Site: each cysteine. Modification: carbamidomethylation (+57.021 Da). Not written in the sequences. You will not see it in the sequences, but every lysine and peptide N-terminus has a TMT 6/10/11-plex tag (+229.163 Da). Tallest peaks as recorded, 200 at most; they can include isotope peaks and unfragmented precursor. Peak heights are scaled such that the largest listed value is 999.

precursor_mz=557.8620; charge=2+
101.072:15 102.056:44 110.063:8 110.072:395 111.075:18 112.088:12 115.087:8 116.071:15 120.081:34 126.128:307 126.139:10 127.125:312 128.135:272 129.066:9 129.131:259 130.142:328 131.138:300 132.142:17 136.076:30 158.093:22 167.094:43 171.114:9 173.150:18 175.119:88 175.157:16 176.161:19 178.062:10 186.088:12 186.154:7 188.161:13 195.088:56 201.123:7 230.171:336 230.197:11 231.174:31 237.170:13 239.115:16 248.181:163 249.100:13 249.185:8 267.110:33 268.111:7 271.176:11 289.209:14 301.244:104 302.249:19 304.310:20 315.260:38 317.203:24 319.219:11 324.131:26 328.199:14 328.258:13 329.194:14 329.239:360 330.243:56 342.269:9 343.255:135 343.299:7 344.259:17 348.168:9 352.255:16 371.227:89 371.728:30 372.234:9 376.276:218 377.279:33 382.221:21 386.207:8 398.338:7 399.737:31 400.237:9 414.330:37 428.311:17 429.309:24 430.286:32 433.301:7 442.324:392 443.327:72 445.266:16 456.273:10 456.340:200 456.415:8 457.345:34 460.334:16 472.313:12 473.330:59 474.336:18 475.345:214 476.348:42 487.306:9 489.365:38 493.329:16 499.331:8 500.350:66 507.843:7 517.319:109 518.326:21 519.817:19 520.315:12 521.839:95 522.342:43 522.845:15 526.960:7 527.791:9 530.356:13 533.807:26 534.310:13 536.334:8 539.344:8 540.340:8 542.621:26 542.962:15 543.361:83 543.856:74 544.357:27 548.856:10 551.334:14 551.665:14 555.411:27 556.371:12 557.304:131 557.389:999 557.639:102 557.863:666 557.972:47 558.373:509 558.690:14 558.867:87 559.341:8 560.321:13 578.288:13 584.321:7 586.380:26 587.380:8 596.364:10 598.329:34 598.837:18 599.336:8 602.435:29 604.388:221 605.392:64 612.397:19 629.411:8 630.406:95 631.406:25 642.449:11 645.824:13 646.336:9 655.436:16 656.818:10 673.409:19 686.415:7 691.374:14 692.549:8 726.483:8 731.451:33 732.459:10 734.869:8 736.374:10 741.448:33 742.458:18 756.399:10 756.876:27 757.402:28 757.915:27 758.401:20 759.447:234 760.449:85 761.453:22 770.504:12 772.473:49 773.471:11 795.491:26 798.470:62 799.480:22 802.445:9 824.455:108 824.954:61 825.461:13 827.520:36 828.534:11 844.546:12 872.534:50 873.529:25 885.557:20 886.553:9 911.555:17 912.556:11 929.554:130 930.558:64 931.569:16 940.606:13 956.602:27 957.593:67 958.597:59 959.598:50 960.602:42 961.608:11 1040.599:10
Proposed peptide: LVISQGLR
Reliability: 0.99
Chemical formula: C47[13C]4H92N13[15N]O13 | Calculated mass: 1113.7073 Da | Error: +1.9 ppm | Share of listed intensity explained: 33% | Source protein: Mitochondrial potassium channel ATP-binding subunit (Abcb8, Q5RKI8) | Location: 250-257 | Protein's organism: Rattus norvegicus | Order not fixed by the main ion series: none
Fragment matches: imm(Q) (101.072) | imm(R-17) (112.088) | reporter (126.128) | reporter (127.125) | reporter (128.135) | reporter (129.131) | reporter (130.142) | reporter (131.138) | reporter isotope (132.142) | y1-17 (158.093) | y1 (175.119) | cleaved tag (230.171) | cleaved tag isotope (231.174) | y2-17 (271.176) | a1 (315.260) | y3-17 (328.199) | b1 (343.255) | b1 isotope (344.259) | a2 (414.330) | b2 (442.324) | b2 isotope (443.327) | p-18^2 (548.856) | b3 (555.411) | p^2 (557.863) | y5 (560.321) | b4 (642.449) | y6 (673.409) | b5 (770.504) | y7 (772.473) | y7 isotope (773.471) | b6 (827.520) | b7 (940.606)

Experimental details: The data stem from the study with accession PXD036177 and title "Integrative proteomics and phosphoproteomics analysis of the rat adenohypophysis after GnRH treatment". The origin of the sample is Rattus norvegicus. The digesting enzyme was trypsin. Acquired on Q Exactive HF with HCD.